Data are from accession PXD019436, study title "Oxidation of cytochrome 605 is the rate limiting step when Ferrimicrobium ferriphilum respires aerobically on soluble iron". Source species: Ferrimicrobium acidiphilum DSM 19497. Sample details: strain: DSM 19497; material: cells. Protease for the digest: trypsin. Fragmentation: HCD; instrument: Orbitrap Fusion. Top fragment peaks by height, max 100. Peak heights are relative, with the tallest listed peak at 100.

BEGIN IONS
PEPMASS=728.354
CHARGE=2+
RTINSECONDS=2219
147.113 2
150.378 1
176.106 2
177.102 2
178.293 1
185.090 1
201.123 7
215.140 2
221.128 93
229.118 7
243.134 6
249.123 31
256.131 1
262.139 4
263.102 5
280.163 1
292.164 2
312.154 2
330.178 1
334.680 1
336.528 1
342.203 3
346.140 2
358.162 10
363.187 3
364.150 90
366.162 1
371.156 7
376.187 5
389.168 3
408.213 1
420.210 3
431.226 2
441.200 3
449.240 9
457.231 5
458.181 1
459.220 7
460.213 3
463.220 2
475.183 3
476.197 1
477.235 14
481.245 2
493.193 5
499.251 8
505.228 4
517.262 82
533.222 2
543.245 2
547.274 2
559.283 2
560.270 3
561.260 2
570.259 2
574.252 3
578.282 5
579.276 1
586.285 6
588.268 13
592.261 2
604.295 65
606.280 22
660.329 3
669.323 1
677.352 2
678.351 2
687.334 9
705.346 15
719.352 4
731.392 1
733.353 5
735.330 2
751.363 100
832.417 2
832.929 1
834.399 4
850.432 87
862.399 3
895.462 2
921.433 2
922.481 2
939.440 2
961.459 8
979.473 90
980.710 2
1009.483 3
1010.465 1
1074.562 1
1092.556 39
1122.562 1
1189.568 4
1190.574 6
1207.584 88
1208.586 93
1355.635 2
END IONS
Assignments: [(147.113, "y(1)"), (262.139, "y(2)"), (363.187, "y(3)"), (420.210, "y(4)"), (517.262, "y(5)"), (604.295, "y(6)"), (751.363, "y(7)"), (376.187, "y(7)++"), (850.432, "y(8)"), (979.473, "y(9)"), (1092.556, "y(10)"), (1207.584, "y(11)"), (249.123, "b(2)"), (364.150, "b(3)"), (477.235, "b(4)"), (606.280, "b(5)"), (705.346, "b(6)"), (939.440, "b(8)"), (499.251, "y(5)-H2O"), (586.285, "y(6)-H2O"), (733.353, "y(7)-H2O"), (832.417, "y(8)-H2O"), (961.459, "y(9)-H2O"), (1189.568, "y(11)-H2O"), (669.323, "y(12)-NH3++"), (346.140, "b(3)-H2O"), (459.220, "b(4)-H2O"), (588.268, "b(5)-H2O"), (687.334, "b(6)-H2O"), (834.399, "b(7)-H2O"), (921.433, "b(8)-H2O"), (221.128, "a(2)"), (449.240, "a(4)"), (578.282, "a(5)"), (677.352, "a(6)"), (719.352, "prec-H2O++"), (185.090, "internal SP"), (201.123, "internal DL-CO"), (215.140, "internal LE-CO"), (229.118, "internal DL"), (243.134, "internal LE"), (256.131, "internal PGT"), (263.102, "internal FD"), (342.203, "internal LEV"), (358.162, "internal DLE"), (371.156, "internal PGTD"), (431.226, "internal VFSP"), (457.231, "internal DLEV"), (463.220, "internal EVFS"), (505.228, "internal FDLE"), (1190.574, "y(11)-H2O iso1"), (1208.586, "y(11) iso1")]
Likeliest peptide: TFDLEVFSPGTDK
Conf.: secure
Modifications: none
Monoisotopic mass: 1454.6929 Da
Protein: Serine--tRNA ligase (serS, A0A0D8FR43)
Protein positions: 346-358
Organism: Ferrimicrobium acidiphilum
Neutral mass: 1454.693 Da
Residues the ladder does not order: T1-F2